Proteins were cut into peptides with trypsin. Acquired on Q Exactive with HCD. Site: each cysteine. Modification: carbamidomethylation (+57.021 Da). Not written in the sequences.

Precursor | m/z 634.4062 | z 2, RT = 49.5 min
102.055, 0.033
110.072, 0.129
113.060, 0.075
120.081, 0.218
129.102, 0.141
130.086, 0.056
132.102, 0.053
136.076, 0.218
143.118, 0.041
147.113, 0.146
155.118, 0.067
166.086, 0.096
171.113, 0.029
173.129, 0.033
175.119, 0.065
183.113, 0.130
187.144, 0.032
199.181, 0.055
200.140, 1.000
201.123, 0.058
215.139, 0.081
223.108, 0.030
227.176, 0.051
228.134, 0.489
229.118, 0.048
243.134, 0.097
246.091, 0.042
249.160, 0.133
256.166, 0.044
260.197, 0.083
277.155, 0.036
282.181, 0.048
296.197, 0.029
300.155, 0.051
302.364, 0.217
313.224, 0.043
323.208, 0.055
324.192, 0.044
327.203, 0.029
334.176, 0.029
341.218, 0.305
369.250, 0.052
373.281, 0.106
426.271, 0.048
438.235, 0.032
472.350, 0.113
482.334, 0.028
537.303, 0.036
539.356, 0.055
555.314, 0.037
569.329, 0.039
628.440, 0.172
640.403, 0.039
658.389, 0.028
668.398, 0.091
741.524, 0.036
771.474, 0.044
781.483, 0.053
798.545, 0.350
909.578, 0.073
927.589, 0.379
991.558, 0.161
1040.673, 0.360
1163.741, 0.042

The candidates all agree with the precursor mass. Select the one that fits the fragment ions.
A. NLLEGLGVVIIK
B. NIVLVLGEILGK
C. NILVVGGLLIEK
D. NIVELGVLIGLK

A - NLLEGLGVVIIK.

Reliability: almost certain, 99%
Labelled peaks: imm E 102.06, y1-H2O 129.10, y1-NH3 130.09, internal GL-CO 143.12, y1 147.11, internal GL 171.11, internal LL-CO 199.18, a2 200.14, internal LE-CO 215.14, internal LL 227.18, b2 228.13, internal LE 243.13, internal GVV 256.17, y2 260.20, internal LEG 300.16, a3 313.22, b3-H2O 323.21, b3-NH3 324.19, internal GLGV 327.20, b3 341.22, internal LGVV 369.25, y3 373.28, y4 472.35, y6 628.44, y7 741.52, y8 798.55, y9-H2O 909.58, y9 927.59, y10 1040.67